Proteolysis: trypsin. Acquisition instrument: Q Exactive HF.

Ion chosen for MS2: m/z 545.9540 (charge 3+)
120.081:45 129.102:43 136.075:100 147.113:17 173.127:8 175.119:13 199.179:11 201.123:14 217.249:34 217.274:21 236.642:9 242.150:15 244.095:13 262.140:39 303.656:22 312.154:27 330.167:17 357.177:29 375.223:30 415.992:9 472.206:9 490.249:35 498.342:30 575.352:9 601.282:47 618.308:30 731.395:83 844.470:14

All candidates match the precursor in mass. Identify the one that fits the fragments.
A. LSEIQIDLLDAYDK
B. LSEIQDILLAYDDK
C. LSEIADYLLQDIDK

Answer: C
A count of matched b and y ions gives 4 for A, 4 for B and 9 for C.

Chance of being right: 99%
Fragment annotation: 129.102 -> y1-H2O+; 136.075 -> imm Y; 147.113 -> y1+; 173.127 -> a2+; 201.123 -> b2+; 242.150 -> int. LQ; 262.140 -> y2+; 312.154 -> b3-H2O+; 330.167 -> b3+; 357.177 -> int. LQD; 375.223 -> y3+; 472.206 -> int. QDID; 490.249 -> y4+; 601.282 -> y5-NH3+; 618.308 -> y5+; 731.395 -> y6+; 844.470 -> y7+